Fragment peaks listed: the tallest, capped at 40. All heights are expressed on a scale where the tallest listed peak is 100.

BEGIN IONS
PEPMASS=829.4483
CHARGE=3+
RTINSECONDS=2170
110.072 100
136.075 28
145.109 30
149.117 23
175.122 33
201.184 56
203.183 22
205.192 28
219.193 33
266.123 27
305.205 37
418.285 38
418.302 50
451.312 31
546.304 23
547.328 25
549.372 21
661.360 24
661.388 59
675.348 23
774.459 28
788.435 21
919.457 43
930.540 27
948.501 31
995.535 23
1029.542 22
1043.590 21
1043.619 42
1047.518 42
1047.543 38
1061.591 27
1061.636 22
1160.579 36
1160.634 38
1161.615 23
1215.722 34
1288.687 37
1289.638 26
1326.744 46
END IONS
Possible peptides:
#1 (+304.21)-IENISSLHQLQMLELGSNR (confidence 99%)
Elemental formula: C99[13C]7H180N31[15N]O34S
Precursor mass error: -1.4 ppm
Matched intensity: 48%
Source protein: Protein phosphatase 1 regulatory subunit 7 (PPP1R7, A0ABI7XGP7)
Position in protein: 173-191
Interpreted peaks: 110.07 is immonium H, 175.12 is y1+, 418.30 is b1+, 546.30 is y5+, 661.39 is b3+, 675.35 is y6+, 774.46 is b4+, 788.44 is y7+, 919.46 is y8+, 930.54 is b6-H2O+, 1029.54 is y9-H2O+, 1043.59 is b7-H2O+, 1047.52 is y9+, 1061.64 is b7+, 1160.63 is y10+, 1288.69 is y11+, 1326.74 is b9+

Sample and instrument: Species: Felis catus. Protein cleavage by trypsin. Instrument: TripleTOF 5600.